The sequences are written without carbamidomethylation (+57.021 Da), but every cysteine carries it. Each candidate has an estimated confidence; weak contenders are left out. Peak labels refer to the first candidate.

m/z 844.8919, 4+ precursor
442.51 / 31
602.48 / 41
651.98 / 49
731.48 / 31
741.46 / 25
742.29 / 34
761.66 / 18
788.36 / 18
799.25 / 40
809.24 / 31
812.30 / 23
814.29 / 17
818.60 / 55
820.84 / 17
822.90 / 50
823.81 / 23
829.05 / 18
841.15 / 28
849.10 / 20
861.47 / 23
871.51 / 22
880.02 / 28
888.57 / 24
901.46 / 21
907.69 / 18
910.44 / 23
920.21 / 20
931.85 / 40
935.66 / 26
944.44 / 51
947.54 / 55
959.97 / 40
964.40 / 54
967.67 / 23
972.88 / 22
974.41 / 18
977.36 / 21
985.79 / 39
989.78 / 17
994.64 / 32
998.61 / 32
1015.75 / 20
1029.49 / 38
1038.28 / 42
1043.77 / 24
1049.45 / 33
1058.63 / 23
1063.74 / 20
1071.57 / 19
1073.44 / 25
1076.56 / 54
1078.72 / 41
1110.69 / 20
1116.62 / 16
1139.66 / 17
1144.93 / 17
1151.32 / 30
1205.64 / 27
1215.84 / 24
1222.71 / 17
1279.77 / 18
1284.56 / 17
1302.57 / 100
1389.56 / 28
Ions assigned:
442.51 → y4
602.48 → y5
651.98 → y11++
731.48 → y6
741.46 → b14++
788.36 → b7
818.60 → y7
822.90 → b15++
935.66 → b8
944.44 → b17++
947.54 → y8
985.79 → b18-H2O++
994.64 → b18++
1038.28 → b19++
1049.45 → y18++
1058.63 → y9-H2O
1076.56 → y9
1151.32 → b21++
1205.64 → y10
1215.84 → b22++
1222.71 → b11
1279.77 → b12
1302.57 → y11
1389.56 → y12
Match: RKISSESFSSLGSDYLETSPEEESECPVAR - firm, 99%
Elemental formula: C141H222N38O56S
Monoisotopic mass: 3375.5413 Da
Precursor mass error: -0.8 ppm
Explained intensity: 48%
Bonds covered: 16 of 29
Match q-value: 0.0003
Taxon: Pogona vitticeps
Observed mass: 3375.538 Da
Residues whose order the peaks leave open: R1-S7, S9-L11, S13-D14, L16-E17, P27-R30

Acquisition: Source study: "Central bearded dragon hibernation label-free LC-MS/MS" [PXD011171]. Sample origin: Pogona vitticeps. Protein digestion was performed with trypsin. MS instrument: Orbitrap Fusion Lumos. The fragment scans are low resolution (about ±0.5 m/z).